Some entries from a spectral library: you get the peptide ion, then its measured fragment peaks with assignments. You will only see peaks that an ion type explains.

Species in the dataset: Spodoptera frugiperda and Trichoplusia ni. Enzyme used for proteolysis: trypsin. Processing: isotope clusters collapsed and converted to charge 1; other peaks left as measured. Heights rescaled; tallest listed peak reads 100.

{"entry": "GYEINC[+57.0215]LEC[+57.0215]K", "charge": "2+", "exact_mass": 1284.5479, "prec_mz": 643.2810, "moz": [129.102, 130.086, 133.043, 136.076, 147.113, 193.097, 215.139, 221.092, 225.123, 228.134, 243.133, 246.127, 274.122, 275.081, 289.132, 290.116, 293.113, 307.143, 350.135, 388.165, 403.161, 418.175, 436.186, 460.204, 517.207, 549.270, 709.299, 806.316, 823.343, 936.426, 1047.461, 1065.469], "height": [14, 8, 4, 50, 14, 100, 8, 40, 2, 2, 3, 2, 3, 10, 3, 3, 3, 30, 11, 9, 4, 13, 9, 3, 5, 8, 10, 4, 18, 10, 3, 6], "assignment": ["y1-H2O", "y1-NH3", "immonium C(cam)", "immonium Y", "y1", "a2", "int(EI-CO)", "b2", "int(EI-H2O)", "int(IN)", "int(EI)", "int(C[+57.0215]L-CO)", "int(C[+57.0215]L)", "int(NC[+57.0215])", "y2-H2O", "y2-NH3", "int(YE)", "y2", "b3", "int(INC[+57.0215])", "int(C[+57.0215]LE)", "y3-H2O", "y3", "y7-NH3^2", "int(EINC[+57.0215])", "y4", "y5", "y6-NH3", "y6", "y7", "y8-H2O", "y8"]}
Probability correct: 99%

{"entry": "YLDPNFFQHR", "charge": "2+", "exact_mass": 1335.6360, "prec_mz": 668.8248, "moz": [110.071, 120.081, 136.076, 158.092, 175.119, 184.108, 185.092, 201.123, 212.103, 213.087, 229.117, 249.159, 277.155, 295.150, 312.178, 327.130, 359.171, 392.181, 440.236, 570.279, 587.304, 734.372, 831.388, 848.413, 928.442, 945.467, 1043.473, 1060.494], "height": [12, 8, 100, 2, 25, 4, 4, 6, 19, 3, 6, 51, 13, 4, 10, 3, 6, 6, 9, 2, 19, 24, 6, 4, 16, 92, 3, 14], "assignment": ["immonium H", "immonium F", "immonium Y", "y1-NH3", "y1", "int(PN-CO)", "int(DP-CO)", "int(LD-CO)", "int(PN)", "int(DP)", "int(LD)", "a2", "b2", "y2-NH3", "y2", "int(DPN)", "int(PNF)", "b3", "y3", "y4-NH3", "y4", "y5", "y6-NH3", "y6", "y7-NH3", "y7", "y8-NH3", "y8"]}
Probability correct: 99%

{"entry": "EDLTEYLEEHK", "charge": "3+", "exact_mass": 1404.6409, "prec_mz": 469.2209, "moz": [110.072, 129.102, 130.086, 136.076, 147.113, 187.144, 197.128, 201.123, 203.103, 213.086, 215.139, 227.066, 229.118, 231.097, 245.076, 249.098, 266.161, 267.109, 284.171, 378.140, 394.160, 395.203, 396.152, 413.213, 441.197, 524.244, 542.256, 655.339, 818.404, 929.435, 947.446, 1048.491], "height": [41, 17, 14, 100, 22, 17, 13, 34, 49, 9, 14, 16, 16, 40, 8, 9, 27, 16, 49, 8, 8, 19, 14, 17, 11, 16, 38, 44, 57, 21, 10, 19], "assignment": ["immonium H", "y1-H2O", "y1-NH3", "immonium Y", "y1", "int(LT-CO)", "int(LT-H2O)", "int(DL-CO)", "int(TE-CO)", "int(TE-H2O)", "int(LT)", "b2-H2O", "int(DL)", "int(TE)", "b2", "int(EH-H2O)", "y2-H2O", "int(EH)", "y2", "int(EEH-H2O)", "int(TEY)", "y3-H2O", "int(EEH)", "y3", "b4-H2O", "y4-H2O", "y4", "y5", "y6", "y7-H2O", "y7", "y8"]}
Probability correct: 99%

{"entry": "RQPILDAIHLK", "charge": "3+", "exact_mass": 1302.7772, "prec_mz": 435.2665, "moz": [110.072, 129.102, 130.086, 147.113, 191.613, 257.172, 260.197, 285.167, 300.155, 322.187, 364.237, 382.220, 397.256, 437.215, 467.309, 495.304, 510.339, 581.376, 608.388, 696.404, 723.415, 809.487], "height": [48, 42, 6, 8, 3, 6, 7, 100, 4, 11, 3, 6, 23, 18, 30, 42, 5, 14, 3, 19, 10, 10], "assignment": ["immonium H", "y1-H2O", "y1-NH3", "y1", "b3^2", "a2", "y2", "b2", "int(LDA)", "int(AIH)", "int(IHL)", "b3", "y3", "int(DAIH)", "a4", "b4", "y4", "y5", "b5", "y6", "b6", "y7"]}
Probability correct: 99%

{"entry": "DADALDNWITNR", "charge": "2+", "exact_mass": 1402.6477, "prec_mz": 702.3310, "moz": [157.134, 158.092, 159.077, 159.090, 175.119, 185.129, 187.071, 187.144, 197.128, 198.088, 201.123, 215.139, 216.098, 229.118, 272.135, 284.087, 289.162, 300.154, 302.098, 329.182, 345.139, 373.136, 373.184, 390.210, 416.155, 503.294, 689.373, 786.392, 803.415, 901.413, 918.442, 1031.526, 1102.567, 1217.590], "height": [9, 5, 56, 10, 39, 6, 70, 65, 4, 4, 8, 27, 30, 7, 10, 6, 12, 7, 100, 7, 5, 30, 7, 49, 7, 34, 24, 7, 55, 12, 77, 40, 18, 9], "assignment": ["int(AL-CO)", "y1-NH3", "a2", "immonium W", "y1", "int(AL)", "b2", "int(IT-CO)", "int(IT-H2O)", "int(TN-H2O)", "int(LD-CO)", "int(IT)", "int(TN)", "int(LD)", "y2-NH3", "b3-H2O", "y2", "int(DAL)", "b3", "int(ITN)", "a4", "b4", "y3-NH3", "y3", "int(DNW)", "y4", "y5", "y6-NH3", "y6", "y7-NH3", "y7", "y8", "y9", "y10"]}
Probability correct: 99%